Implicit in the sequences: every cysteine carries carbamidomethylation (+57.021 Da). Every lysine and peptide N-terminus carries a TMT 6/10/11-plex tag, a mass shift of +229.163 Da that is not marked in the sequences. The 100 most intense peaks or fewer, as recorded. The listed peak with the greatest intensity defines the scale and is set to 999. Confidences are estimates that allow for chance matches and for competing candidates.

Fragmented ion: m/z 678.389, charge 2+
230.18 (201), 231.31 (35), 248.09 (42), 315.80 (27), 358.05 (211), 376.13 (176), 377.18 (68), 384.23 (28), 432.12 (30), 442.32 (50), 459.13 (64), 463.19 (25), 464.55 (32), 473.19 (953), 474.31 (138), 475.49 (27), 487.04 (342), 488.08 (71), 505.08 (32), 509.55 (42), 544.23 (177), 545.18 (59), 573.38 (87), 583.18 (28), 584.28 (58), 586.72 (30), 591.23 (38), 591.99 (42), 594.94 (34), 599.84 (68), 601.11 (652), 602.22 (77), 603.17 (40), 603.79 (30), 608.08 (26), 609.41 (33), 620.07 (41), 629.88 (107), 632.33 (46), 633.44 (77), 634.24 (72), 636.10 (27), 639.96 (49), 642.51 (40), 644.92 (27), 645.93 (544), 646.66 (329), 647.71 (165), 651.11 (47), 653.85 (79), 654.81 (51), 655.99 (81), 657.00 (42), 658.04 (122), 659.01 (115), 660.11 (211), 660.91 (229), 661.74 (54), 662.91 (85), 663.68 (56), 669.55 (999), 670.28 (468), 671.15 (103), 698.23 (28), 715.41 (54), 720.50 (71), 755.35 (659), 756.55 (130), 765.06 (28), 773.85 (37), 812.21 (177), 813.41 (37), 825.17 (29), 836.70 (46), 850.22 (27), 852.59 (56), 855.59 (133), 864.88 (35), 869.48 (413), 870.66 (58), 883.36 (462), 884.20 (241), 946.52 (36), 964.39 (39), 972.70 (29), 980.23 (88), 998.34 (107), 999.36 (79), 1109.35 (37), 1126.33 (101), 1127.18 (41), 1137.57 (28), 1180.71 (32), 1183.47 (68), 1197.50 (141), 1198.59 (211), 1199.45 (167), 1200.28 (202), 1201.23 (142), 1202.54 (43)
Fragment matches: y1 376.13, y2 473.19, y3 544.23, y5 755.35, y6 869.48, y7 998.34, b1 358.05, b2 487.04, b3 601.11, b4 698.23, b5 812.21, b6 883.36, b7 980.23, b3-H2O 583.18, a2 459.13, prec-H2O++ 669.55, y2 13C 474.31, b2 13C 488.08, y3 13C 545.18, b3 13C 602.22, b5 13C 813.41, y6 13C 870.66, b6 13C 884.20, y7 13C 999.36
Assignment: QENPNAPK
Conf.: very high, 99%
Molecular formula: C53[13C]8H100N14[15N]2O18
Theoretical neutral mass: 1354.7611 Da
Explained intensity: 50%
Bonds covered: 7 of 7
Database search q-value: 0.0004

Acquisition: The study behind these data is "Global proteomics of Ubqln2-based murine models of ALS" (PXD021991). Organisms in this study: Homo sapiens and Mus musculus. Proteolytic enzyme: trypsin. Ion dissociation was performed by CID. Low-resolution MS/MS; allow 0.5 m/z on fragment masses.